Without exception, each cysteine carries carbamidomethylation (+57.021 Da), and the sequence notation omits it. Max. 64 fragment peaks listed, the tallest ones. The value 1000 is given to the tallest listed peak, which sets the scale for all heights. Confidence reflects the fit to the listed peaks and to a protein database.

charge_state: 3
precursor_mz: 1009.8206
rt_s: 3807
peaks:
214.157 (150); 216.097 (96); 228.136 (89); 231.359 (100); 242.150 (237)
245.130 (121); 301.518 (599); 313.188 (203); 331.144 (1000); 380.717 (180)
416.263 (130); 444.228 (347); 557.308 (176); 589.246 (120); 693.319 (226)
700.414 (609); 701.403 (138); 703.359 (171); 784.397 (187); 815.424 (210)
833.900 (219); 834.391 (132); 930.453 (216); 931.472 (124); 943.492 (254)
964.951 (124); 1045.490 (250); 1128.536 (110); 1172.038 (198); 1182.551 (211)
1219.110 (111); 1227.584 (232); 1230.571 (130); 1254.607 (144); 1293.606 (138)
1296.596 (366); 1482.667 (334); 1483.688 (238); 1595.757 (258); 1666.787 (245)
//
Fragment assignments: 416.26 [y(4)]; 700.41 [y(7) +QGV]; 815.42 [y(8) +D]; 930.45 [y(9) +D]; 1045.49 [y(10) +D]; 1182.55 [y(11) +H]; 1296.60 [y(12) +N]; 1482.67 [y(13) +W]; 1595.76 [y(14) +L]; 1666.79 [y(15) +A]; 833.90 [y(15)^2]; 964.95 [y(17)^2 +FD]; 1172.04 [y(21)^2]; 331.14 [b(3) +MAQ]; 444.23 [b(4) +L]; 557.31 [b(5) +L]; 214.16 [int. QL-28]; 216.10 [int. QS]; 228.14 [int. VGA]; 242.15 [int. QL]; 313.19 [int. AQL]
Sequence: MAQLLQAQSQFDALWNHDDDQGVGALR (prob. 0.99)
Molecular formula: C130H199N39O43S
Theoretical neutral mass: 3026.4305 Da
Share of listed intensity explained: 62%
Protein match: Substrate-binding domain-containing protein (OGH68_31555, A0ABY6IF89)
Position in protein: 227-253
Order not shown by the fragments: M1-Q3, A7-Q10, F11-D12, Q21-V23, G24-R27

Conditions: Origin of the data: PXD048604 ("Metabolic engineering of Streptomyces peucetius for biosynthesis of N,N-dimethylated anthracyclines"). The origin of the sample is Streptomyces peucetius subsp. caesius. Digestion was done with trypsin. MS/MS on Q Exactive HF, fragmentation by HCD.